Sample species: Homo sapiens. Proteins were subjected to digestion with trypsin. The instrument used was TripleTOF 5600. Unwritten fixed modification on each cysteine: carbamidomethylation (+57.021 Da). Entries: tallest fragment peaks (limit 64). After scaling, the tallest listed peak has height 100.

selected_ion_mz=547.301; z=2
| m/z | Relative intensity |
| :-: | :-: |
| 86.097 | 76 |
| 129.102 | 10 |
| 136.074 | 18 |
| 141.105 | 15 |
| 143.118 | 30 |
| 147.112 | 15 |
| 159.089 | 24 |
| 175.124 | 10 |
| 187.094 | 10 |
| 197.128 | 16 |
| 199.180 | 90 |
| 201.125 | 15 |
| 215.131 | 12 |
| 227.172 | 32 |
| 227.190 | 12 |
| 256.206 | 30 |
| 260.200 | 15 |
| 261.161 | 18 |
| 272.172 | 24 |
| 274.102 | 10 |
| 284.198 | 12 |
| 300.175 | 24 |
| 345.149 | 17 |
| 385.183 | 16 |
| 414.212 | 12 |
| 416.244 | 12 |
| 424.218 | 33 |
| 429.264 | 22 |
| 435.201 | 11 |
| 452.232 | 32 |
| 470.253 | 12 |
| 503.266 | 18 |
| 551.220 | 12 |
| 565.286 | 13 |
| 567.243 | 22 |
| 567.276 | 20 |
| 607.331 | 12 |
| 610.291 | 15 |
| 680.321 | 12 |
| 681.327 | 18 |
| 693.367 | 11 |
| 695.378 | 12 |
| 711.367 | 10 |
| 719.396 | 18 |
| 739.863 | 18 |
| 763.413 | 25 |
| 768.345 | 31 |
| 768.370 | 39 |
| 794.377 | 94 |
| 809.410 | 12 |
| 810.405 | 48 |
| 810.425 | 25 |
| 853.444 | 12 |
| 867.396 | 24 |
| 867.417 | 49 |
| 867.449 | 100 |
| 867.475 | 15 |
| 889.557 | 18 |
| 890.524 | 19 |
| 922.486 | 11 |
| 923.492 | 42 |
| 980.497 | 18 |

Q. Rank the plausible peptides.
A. LIVSAWYNK [99%]

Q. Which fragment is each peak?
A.
| m/z | ion |
|---|---|
| 147.112 | y1 |
| 261.161 | y2 |
| 424.218 | y3 |
| 610.291 | y4 |
| 681.327 | y5 |
| 768.370 | y6 |
| 867.449 | y7 |
| 227.172 | b2 |
| 129.102 | y1-H2O |
| 199.180 | a2 |
| 86.097 | imm L/I |
| 136.074 | imm Y |
| 159.089 | imm W |

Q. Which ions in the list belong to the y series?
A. y1, y2, y3, y4, y5, y6 and y7.

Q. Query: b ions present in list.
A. b2.